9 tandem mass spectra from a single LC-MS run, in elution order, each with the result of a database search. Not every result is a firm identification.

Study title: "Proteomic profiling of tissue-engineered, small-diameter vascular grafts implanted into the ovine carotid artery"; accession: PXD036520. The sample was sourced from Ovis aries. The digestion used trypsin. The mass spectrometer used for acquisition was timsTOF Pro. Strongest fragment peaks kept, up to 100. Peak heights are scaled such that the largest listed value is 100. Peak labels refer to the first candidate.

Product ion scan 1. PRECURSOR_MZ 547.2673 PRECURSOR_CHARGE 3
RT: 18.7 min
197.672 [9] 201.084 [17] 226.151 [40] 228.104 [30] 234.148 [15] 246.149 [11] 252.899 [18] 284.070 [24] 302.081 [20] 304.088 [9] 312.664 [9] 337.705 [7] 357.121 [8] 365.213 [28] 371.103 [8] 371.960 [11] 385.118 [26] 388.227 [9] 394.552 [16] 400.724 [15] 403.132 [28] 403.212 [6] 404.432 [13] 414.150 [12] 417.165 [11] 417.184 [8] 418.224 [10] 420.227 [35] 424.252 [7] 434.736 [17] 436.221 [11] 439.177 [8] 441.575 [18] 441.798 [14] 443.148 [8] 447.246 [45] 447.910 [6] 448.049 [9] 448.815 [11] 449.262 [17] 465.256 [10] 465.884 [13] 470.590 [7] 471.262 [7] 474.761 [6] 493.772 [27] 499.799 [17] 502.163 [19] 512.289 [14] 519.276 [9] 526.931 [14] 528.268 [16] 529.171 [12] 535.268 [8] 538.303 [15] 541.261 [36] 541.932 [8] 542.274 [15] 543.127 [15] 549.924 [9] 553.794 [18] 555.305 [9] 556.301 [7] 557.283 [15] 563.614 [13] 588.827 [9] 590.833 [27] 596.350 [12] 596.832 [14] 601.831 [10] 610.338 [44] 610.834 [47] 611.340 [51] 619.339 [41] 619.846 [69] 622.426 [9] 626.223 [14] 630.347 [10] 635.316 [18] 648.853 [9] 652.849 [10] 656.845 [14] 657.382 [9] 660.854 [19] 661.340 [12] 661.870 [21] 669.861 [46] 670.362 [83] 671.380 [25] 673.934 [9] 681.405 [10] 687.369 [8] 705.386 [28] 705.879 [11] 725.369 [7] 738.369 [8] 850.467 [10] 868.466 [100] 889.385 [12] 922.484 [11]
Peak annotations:
ion	m/z
y2	234.148
y3	420.227
y4	557.283
y5	670.362
y7	868.466
y7++	434.736
y10++	590.833
y11++	619.339
y12++	669.861
y13++	705.386
y13+++	470.590
b3	302.081
b4	403.132
y7-H2O	850.467
y9-H2O++	538.303
y11-H2O++	610.338
y11-NH3++	610.834
y12-H2O++	660.854
y12-NH3++	661.340
b3-H2O	284.070
b4-H2O	385.118
b6-H2O	529.171
b7-H2O	626.223
precursor-H2O+++	541.261
y11-NH3++ isotope	611.340
ID: C[+39.9949]SATGSPKPTIHWSK [medium, 70%]

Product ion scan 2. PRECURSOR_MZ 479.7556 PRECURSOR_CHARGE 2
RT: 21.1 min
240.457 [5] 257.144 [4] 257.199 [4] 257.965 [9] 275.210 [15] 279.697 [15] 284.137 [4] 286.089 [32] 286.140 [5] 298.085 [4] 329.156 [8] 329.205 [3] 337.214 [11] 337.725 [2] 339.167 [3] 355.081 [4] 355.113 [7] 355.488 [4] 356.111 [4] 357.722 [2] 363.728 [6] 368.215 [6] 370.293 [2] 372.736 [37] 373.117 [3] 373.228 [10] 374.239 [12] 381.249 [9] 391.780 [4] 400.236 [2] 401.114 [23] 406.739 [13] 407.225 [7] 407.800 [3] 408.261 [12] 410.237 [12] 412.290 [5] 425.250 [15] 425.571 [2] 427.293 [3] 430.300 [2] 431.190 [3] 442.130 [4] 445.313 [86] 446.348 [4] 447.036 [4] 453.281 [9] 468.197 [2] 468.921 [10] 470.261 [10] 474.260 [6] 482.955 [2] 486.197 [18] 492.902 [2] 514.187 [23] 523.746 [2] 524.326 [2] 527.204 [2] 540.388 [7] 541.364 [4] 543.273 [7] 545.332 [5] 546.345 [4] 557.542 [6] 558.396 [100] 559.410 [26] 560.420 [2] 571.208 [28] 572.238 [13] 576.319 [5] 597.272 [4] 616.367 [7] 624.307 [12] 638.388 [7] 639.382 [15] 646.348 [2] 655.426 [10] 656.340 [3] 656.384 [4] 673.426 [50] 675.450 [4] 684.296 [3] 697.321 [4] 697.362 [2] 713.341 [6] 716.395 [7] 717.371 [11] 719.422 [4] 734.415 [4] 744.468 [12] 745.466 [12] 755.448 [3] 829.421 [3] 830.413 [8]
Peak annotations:
ion	m/z
y2	275.210
y4	445.313
y5	558.396
y6	673.426
y6++	337.214
y7	744.468
y7++	372.736
b3	286.089
b4	401.114
b5	514.187
b6	571.208
b7	684.296
y2-H2O	257.199
y5-NH3	541.364
y6-H2O	655.426
y7-H2O++	363.728
a4	373.117
int. DLG	286.140
int. LGLK	412.290
ID: C[+39.9949]AADLGLKK [medium, 70%]

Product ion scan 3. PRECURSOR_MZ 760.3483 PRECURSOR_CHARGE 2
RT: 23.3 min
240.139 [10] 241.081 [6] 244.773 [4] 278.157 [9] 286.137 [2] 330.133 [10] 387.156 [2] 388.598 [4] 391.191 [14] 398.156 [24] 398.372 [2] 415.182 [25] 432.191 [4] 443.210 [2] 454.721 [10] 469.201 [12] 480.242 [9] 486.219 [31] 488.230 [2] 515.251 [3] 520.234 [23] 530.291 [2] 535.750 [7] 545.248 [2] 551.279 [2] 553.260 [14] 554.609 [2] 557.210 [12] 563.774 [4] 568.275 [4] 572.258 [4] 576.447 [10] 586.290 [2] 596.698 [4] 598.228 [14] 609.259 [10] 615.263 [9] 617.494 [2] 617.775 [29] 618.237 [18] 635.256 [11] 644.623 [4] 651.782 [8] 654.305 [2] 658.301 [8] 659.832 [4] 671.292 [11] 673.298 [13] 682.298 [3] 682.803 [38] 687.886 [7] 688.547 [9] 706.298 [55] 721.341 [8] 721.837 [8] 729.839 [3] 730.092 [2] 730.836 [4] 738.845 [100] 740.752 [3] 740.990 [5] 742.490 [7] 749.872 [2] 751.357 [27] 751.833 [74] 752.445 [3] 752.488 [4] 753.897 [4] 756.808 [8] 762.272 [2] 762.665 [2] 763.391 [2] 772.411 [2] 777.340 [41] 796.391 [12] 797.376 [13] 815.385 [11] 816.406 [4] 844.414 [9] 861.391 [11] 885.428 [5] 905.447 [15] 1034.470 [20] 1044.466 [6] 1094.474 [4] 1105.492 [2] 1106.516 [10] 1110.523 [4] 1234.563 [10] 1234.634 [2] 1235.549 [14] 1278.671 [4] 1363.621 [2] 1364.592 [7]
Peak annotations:
ion	m/z
y3	391.191
y4	520.234
y5	635.256
y6	706.298
y7	777.340
y8	905.447
y9	1034.470
y10	1105.492
y10++	553.260
y11	1234.563
y11++	617.775
y12	1363.621
y12++	682.298
b2	286.137
b3	415.182
b4	486.219
b5	615.263
b8	885.428
b12++	673.298
y5-NH3	618.237
y11-NH3++	609.259
b7-H2O	796.391
b7-NH3	797.376
precursor-H2O++	751.357
precursor-NH3++	751.833
ID: [+43.0058]-LEEAEKAADESER [fairly high, 85%]
Formula: C60H98N18O28
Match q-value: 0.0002

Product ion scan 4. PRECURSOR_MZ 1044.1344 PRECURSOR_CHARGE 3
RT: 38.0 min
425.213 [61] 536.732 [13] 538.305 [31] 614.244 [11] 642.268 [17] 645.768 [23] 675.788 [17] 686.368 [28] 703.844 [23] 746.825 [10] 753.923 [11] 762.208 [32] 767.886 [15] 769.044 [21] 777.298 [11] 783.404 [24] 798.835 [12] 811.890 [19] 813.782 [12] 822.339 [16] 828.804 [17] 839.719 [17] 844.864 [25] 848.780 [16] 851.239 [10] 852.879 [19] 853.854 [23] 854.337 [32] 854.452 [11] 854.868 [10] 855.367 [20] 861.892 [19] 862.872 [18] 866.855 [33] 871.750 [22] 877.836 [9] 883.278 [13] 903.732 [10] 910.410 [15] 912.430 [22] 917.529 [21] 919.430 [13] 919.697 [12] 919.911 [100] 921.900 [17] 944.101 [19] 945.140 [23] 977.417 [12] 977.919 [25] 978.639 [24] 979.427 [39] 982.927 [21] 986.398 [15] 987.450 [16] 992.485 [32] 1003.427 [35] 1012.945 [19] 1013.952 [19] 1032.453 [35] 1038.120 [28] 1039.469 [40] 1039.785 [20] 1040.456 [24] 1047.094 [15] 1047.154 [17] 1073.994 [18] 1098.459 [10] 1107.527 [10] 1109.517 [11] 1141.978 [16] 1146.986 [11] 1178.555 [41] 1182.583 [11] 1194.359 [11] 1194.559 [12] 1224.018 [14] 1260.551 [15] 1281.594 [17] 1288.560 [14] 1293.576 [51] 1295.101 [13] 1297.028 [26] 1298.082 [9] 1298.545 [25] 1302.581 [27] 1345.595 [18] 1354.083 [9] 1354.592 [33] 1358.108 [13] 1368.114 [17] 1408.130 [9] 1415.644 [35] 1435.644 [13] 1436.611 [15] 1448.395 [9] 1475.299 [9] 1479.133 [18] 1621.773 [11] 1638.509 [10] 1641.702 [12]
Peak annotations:
ion	m/z
y3	425.213
y4	538.305
y8	992.485
y9	1107.527
y10	1178.555
y11	1293.576
y12++	703.844
y14	1621.773
y15++	861.892
y16++	912.430
y21++	1194.559
y23++	1302.581
y25++	1415.644
y25+++	944.101
b6	614.244
b9	986.398
b15++	798.835
b16++	862.872
b21++	1098.459
b22++	1141.978
b24++	1297.028
y24-H2O++	1358.108
b12-NH3++	645.768
b16-H2O++	853.854
b16-NH3++	854.337
b17-H2O++	910.410
b19-H2O++	1003.427
precursor-H2O+++	1038.120
ID: N[+0.9840]GQPESEDKYGTTTSQLDADGSYFLYSR [fairly high, 90%]
Formula: C134H196N34O53
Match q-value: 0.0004

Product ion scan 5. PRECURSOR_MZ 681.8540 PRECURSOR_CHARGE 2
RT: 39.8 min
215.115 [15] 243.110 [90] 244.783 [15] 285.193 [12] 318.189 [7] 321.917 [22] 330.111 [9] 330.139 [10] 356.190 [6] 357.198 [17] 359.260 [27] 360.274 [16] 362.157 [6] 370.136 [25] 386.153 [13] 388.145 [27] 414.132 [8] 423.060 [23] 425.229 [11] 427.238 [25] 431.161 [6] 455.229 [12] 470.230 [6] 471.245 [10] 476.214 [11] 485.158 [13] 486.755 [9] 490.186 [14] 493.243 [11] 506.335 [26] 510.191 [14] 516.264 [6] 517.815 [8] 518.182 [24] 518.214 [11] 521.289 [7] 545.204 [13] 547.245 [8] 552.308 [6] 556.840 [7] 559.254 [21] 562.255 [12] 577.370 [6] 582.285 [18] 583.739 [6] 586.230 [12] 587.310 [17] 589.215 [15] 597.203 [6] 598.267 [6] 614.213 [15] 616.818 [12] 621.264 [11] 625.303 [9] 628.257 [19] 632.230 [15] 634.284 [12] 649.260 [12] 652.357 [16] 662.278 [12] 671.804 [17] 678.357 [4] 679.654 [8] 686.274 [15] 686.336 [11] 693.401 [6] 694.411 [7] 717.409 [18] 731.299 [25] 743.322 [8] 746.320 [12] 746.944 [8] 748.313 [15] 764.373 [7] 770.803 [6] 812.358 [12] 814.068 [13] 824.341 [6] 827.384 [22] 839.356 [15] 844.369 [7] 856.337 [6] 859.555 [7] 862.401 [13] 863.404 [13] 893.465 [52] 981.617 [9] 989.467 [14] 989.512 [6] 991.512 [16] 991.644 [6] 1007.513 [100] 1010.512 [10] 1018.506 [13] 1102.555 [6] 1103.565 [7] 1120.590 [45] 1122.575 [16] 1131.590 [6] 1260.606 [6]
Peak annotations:
ion	m/z
y3	359.260
y4	506.335
y5	577.370
y8	893.465
y9	1007.513
y10	1120.590
b3	243.110
b4	356.190
b5	470.230
y9-H2O	989.512
y10-NH3	1103.565
y11-H2O++	587.310
b9-H2O	839.356
a3	215.115
int. SNDA	388.145
ID: [+43.0058]-AGALNSNDAFVLK [fairly high, 85%]
Formula: C59H95N17O20
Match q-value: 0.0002

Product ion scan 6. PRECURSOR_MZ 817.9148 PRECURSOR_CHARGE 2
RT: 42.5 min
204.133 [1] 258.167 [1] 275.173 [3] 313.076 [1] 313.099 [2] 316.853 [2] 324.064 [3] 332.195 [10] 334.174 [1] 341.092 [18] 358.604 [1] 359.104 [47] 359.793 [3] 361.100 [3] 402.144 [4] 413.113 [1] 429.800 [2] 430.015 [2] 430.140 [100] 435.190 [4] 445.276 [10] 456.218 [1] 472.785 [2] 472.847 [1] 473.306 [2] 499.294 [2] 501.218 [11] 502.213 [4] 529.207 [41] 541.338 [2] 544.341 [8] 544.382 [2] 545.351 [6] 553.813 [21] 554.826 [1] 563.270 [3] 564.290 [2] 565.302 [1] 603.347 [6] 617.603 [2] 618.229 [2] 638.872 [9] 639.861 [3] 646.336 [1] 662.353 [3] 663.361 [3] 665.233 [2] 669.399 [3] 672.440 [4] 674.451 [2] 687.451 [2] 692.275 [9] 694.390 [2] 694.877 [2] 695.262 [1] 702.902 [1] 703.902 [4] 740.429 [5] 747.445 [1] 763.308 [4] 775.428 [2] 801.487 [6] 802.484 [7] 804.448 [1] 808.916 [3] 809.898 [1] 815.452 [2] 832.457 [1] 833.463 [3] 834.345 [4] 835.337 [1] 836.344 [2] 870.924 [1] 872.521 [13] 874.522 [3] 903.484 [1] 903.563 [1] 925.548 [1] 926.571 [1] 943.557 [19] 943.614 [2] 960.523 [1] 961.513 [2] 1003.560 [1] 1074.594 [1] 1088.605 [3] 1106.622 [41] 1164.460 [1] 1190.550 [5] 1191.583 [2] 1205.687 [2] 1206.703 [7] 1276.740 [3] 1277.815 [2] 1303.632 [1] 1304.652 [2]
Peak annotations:
ion	m/z
y2	204.133
y3	275.173
y4	332.195
y5	445.276
y6	544.341
y7	672.440
y8	801.487
y9	872.521
y10	943.557
y11	1106.622
y11++	553.813
y12	1205.687
y12++	603.347
y13	1276.740
y13++	638.872
y14++	694.390
b3	359.104
b4	430.140
b5	529.207
b6	692.275
b7	763.308
b8	834.345
b11	1190.550
b12	1303.632
y10-H2O	925.548
y11-H2O	1088.605
b3-H2O	341.092
b4-NH3	413.113
a4	402.144
precursor-H2O++	808.916
int. AVY	334.174
int. YAAE	435.190
ID: C[+57.0215]SQ[-17.0265]AVYAAEKVIGAGK [medium, 75%]

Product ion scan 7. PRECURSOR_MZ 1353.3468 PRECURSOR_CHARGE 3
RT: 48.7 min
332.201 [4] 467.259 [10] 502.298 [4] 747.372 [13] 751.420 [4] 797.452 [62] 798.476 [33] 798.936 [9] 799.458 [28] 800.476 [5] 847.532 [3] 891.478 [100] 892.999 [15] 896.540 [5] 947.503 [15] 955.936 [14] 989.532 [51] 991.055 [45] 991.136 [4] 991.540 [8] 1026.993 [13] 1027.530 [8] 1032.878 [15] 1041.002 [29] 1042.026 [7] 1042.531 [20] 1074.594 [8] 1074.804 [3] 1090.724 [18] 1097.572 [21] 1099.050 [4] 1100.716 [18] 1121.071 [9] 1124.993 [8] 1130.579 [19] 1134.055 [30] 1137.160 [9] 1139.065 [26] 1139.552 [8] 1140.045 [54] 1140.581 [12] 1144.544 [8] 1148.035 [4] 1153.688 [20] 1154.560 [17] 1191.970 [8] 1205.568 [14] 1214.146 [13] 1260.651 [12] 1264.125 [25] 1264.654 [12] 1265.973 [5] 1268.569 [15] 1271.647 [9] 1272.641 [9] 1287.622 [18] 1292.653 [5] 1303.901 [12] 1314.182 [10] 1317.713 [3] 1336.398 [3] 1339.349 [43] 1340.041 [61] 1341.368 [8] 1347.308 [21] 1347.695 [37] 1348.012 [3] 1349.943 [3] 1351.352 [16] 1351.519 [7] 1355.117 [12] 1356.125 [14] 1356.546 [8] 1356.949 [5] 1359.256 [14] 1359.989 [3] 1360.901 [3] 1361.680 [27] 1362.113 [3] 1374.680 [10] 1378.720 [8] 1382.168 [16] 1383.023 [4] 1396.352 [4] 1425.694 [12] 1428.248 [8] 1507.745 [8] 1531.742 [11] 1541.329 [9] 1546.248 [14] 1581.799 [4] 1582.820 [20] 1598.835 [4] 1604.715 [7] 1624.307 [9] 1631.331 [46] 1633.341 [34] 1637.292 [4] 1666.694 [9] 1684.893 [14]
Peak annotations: nothing assigned
ID: unidentified

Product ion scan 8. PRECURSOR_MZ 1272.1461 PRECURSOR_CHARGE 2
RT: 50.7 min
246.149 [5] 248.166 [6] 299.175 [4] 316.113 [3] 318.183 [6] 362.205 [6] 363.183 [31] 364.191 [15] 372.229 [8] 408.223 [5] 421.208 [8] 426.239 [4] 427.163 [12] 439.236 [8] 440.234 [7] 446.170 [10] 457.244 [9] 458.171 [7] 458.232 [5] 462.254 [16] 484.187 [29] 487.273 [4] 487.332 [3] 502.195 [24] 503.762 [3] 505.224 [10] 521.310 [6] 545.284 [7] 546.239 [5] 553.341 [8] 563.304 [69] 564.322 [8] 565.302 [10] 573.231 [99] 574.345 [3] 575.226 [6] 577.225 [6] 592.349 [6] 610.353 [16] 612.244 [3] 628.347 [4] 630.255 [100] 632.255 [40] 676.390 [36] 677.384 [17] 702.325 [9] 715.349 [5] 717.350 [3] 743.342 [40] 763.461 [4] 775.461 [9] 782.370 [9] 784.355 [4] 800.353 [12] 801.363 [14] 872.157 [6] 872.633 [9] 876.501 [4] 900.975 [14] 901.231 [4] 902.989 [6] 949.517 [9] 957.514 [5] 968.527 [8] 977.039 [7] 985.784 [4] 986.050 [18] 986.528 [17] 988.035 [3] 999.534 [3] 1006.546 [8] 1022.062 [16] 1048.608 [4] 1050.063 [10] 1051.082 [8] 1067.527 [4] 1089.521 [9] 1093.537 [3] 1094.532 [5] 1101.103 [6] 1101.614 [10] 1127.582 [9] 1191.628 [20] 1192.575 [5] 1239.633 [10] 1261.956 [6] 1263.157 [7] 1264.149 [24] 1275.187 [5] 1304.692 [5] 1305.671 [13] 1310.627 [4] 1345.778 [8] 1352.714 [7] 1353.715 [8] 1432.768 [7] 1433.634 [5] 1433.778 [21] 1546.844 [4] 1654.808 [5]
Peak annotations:
ion	m/z
y3	363.183
y4	462.254
y5	563.304
y6	676.390
y7	775.461
y8	876.501
y11	1191.628
y12	1304.692
y13	1432.768
y17++	900.975
y18++	957.514
y19++	986.050
y21++	1050.063
b5	502.195
b6	573.231
b7	630.255
b8	743.342
b9	800.353
b14	1352.714
y5-H2O	545.284
y19-H2O++	977.039
b4-H2O	427.163
b5-H2O	484.187
b7-H2O	612.244
b12-H2O	1093.537
precursor-H2O++	1263.157
int. GEE	316.113
int. PTIQIG	610.353
b14 isotope	1353.715
ID: C[+39.9949]TVTGAGIGPTIQIGEETVITVDTK [medium, 70%]

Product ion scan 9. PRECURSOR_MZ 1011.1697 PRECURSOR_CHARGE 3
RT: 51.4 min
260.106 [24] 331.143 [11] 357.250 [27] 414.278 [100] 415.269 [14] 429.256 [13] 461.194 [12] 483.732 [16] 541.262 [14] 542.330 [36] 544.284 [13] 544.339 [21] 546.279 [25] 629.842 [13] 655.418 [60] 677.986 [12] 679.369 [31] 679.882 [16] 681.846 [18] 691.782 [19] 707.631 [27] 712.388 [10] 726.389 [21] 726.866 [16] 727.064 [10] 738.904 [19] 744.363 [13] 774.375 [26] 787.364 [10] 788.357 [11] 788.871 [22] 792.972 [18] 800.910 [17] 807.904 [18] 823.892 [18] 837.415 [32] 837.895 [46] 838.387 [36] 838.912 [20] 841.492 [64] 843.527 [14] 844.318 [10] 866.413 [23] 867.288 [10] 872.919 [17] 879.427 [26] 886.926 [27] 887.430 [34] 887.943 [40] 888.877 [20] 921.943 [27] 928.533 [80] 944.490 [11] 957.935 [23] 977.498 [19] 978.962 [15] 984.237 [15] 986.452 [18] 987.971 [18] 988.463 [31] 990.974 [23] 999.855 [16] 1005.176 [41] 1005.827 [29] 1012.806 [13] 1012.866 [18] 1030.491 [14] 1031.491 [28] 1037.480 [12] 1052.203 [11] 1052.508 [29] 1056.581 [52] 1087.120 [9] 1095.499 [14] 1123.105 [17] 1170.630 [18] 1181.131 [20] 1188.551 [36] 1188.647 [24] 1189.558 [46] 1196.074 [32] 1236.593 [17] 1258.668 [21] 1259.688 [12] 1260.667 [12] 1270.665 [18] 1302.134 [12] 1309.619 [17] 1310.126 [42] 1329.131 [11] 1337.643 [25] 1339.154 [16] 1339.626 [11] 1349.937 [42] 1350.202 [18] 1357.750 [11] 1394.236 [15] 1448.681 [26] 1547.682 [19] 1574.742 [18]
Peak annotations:
ion	m/z
y3	357.250
y4	414.278
y5	542.330
y6	655.418
y7	841.492
y8	928.533
y9	1056.581
y11	1258.668
y11++	629.842
y12	1357.750
y12++	679.369
y22++	1302.134
y23++	1337.643
b4	429.256
b5	544.284
b7	787.364
b13++	788.357
b14++	837.895
b15++	887.430
b17++	988.463
b18++	1052.508
b22++	1309.619
b21-H2O++	1236.593
b23-H2O++	1329.131
precursor-H2O+++	1005.176
int. AMQ	331.143
b22++ isotope	1310.126
ID: MLLADQDQ[+0.9840]SWKEEVVAMQSWLQGPLK [medium, 80%]; else MLLADQ[+0.9840]DQSWKEEVVAMQSWLQGPLK [very low, 10%]
The peaks do not settle the modification site.